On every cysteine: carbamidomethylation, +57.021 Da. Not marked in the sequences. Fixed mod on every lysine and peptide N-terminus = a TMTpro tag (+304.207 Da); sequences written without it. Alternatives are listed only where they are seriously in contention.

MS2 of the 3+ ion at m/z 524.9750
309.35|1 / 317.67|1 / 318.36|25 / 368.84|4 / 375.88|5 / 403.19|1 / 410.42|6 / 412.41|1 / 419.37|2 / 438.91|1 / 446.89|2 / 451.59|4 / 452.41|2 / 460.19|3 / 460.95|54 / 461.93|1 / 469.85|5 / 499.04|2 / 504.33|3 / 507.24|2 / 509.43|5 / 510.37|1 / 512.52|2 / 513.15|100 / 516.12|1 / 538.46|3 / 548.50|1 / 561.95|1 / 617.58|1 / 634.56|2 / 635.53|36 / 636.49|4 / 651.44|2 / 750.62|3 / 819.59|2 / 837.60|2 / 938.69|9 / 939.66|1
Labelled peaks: y1 +K (451.59), y2 +S (538.46), y3 +P (635.53), y3^2 (318.36), y4^2 +T (368.84), b5 (750.62), b5^2 (375.88), b6 +S (837.60), b7 +T (938.69), b7^2 (469.85), b6-H2O (819.59), b6-H2O^2 (410.42), b7-H2O^2 (460.95), b8-H2O^2 (509.43), y1 iso1 (452.41), y3 iso1 (636.49), b7 iso1 (939.66)
Call: TSSAVSTPSK [0.99]
Modifications: only the fixed ones
Elemental formula: C55[13C]14H119N13[15N]4O23
Calculated mass: 1571.9016 Da
Mass error: +1.0 ppm
Matched intensity: 56%
Bonds covered: 5 of 9
Protein match: RNA-binding protein 27 (RBM27, Q9P2N5)

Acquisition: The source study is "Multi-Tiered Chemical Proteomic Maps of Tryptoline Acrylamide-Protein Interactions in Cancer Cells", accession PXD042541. Organism(s): Homo sapiens. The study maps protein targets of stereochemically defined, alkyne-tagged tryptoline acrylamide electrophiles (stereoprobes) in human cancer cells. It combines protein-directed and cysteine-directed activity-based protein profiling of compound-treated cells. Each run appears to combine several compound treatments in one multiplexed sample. Sample conditions: strain: Ramos; material: cells. The proteins underwent trypsin digestion. Ions fragmented via CID. Low-resolution MS/MS; allow 0.5 m/z on fragment masses.